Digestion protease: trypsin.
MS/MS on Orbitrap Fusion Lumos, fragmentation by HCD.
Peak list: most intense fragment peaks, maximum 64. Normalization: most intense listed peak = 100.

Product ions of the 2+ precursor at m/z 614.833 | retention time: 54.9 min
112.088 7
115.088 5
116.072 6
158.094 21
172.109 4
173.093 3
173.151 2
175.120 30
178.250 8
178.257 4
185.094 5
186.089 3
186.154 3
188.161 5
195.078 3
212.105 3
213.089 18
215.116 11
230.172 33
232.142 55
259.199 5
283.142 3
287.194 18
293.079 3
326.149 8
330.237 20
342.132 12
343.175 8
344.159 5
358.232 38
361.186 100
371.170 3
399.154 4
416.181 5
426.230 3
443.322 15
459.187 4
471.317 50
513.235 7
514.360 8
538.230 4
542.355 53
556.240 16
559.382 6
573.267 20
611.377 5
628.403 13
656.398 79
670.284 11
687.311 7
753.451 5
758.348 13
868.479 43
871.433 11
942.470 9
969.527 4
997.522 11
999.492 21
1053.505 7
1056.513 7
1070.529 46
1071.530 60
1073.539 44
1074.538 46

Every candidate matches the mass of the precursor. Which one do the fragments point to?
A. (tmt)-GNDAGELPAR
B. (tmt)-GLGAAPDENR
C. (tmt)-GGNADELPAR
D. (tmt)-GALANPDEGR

Answer: D
Number of matched b and y ions: 3 for A, 3 for B, 3 for C and 17 for D.

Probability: 99%
Assignments: 112.088: imm(R-NH3); 158.094: y1-NH3; 175.120: y1; 185.094: int(PD-CO); 186.089: int(AN); 212.105: int(NP); 213.089: int(PD); 215.116: y2-NH3; 230.172: cleaved tag; 232.142: y2; 259.199: a1; 283.142: int(ANP); 287.194: b1; 330.237: a2; 342.132: int(PDE); 343.175: y3-H2O; 344.159: y6^2+; 358.232: b2; 361.186: y3; 399.154: int(PDEG); 443.322: a3; 459.187: y4-NH3; 471.317: b3; 514.360: a4; 542.355: b4; 556.240: y5-NH3; 573.267: y5; 628.403: a5; 656.398: b5; 670.284: y6-NH3; 687.311: y6; 753.451: b6; 758.348: y7; 868.479: b7; 871.433: y8; 942.470: y9; 969.527: a8; 997.522: b8